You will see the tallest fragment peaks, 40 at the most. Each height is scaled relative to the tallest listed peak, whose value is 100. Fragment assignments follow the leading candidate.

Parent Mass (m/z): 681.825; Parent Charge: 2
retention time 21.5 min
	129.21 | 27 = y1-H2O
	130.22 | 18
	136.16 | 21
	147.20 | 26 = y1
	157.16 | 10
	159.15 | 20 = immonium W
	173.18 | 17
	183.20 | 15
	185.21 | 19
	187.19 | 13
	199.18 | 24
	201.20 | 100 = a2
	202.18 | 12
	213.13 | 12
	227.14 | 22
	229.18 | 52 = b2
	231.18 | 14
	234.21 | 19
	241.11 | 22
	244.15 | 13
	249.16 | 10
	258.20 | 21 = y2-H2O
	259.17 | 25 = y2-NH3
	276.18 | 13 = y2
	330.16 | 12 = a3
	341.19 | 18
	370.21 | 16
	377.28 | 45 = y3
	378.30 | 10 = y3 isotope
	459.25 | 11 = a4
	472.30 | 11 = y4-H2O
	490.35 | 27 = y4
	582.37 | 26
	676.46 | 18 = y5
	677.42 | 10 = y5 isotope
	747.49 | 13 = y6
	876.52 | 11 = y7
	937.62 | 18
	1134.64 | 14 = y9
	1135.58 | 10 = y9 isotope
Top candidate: VEEEEAWITEK [very strong, 99%]
Monoisotopic mass: 1361.6351 Da; Intensity explained: 58%; Bond coverage: 8 of 10; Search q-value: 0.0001; Neutral mass: 1361.635 Da

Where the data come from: Sample species: Apis mellifera. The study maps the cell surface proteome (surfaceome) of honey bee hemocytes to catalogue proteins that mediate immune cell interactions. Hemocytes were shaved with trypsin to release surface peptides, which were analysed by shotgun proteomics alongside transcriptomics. Conditions of this sample: material: hemocytes; extract: cell-surface tryptic shaving peptides. For digestion, trypsin was used. Measured on Orbitrap Exploris 240 (HCD). Fragments were measured at unit resolution, so match them within 0.5 m/z.